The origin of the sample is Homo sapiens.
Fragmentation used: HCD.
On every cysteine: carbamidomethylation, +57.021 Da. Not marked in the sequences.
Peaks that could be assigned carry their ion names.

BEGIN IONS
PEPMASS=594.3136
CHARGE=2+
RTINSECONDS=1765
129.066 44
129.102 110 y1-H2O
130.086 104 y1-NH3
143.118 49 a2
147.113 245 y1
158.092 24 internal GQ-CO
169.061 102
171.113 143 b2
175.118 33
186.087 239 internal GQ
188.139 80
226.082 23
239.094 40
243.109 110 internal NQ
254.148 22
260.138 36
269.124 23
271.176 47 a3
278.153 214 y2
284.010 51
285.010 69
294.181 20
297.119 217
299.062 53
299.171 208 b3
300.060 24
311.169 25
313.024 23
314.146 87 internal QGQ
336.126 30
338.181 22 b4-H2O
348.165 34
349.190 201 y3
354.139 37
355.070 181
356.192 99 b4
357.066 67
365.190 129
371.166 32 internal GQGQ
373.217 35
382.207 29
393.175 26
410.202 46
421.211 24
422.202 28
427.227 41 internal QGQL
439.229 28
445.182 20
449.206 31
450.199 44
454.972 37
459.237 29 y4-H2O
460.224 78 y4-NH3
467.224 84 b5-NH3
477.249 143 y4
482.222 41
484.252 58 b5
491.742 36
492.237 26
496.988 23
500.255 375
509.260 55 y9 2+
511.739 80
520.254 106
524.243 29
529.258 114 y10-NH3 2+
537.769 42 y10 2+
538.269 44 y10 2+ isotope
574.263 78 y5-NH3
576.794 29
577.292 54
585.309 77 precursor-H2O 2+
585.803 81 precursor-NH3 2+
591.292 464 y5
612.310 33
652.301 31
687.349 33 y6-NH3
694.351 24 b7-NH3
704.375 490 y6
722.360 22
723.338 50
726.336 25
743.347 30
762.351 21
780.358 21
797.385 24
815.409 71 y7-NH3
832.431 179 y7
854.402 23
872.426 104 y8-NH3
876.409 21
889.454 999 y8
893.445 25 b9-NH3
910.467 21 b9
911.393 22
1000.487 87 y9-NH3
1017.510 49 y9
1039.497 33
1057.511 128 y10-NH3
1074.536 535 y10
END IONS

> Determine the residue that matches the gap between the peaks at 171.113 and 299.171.
Between the peaks lies a gap of 128.058, matching glutamine (Q), for which the residue mass is 128.059.

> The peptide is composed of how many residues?
11 residues long.

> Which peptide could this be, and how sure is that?
#1 IGQGQLNQAMK, 0.99

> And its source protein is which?
Signal recognition particle subunit SRP72 (SRP72, O76094), residues 187 to 197.